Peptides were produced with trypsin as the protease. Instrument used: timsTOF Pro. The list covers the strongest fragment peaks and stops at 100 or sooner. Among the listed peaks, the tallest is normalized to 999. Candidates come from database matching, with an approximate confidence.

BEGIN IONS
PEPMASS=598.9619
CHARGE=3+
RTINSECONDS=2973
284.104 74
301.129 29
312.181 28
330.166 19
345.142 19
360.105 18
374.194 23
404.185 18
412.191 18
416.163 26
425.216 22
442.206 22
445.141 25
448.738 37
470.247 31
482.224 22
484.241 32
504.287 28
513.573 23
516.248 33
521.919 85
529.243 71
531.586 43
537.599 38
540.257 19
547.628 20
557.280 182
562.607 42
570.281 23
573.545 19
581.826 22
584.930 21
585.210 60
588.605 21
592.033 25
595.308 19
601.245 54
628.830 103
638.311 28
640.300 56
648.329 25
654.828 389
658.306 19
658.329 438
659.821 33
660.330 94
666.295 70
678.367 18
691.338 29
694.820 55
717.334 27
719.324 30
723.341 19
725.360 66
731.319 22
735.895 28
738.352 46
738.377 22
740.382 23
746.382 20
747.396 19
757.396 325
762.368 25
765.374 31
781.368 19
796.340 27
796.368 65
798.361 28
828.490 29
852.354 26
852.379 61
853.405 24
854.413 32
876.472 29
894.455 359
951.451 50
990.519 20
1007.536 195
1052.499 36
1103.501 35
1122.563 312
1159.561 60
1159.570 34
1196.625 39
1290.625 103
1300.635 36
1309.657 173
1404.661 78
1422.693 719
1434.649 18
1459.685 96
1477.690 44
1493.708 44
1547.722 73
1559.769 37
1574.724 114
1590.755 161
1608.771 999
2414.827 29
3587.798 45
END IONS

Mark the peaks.
312.181: y2 +HR
470.247: y4 +SA
557.280: y5 +S
658.329: y6 +T
757.396: y7 +V
894.455: y8 +H
1007.536: y9 +L
1122.563: y10 +D
654.828: y11(2+) +W
1422.693: y12 +N
1608.771: y13 +W
854.413: y14(2+) +V
540.257: y5-17
740.382: y7-17
990.519: y9-17
1290.625: y11-18
1404.661: y12-18
1590.755: y13-18
796.368: y13-17(2+)
301.129: int(WN)
425.216: int(HVTS)
529.243: int(NWDL)

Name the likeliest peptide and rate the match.
  SVWNWDLHVTSSAHR [secure, 99%]

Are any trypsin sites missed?
It has none.

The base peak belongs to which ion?
You are looking at y13 at m/z 1608.771, which corresponds to the last 13 residues (WNWDLHVTSSAHR), charge 1+.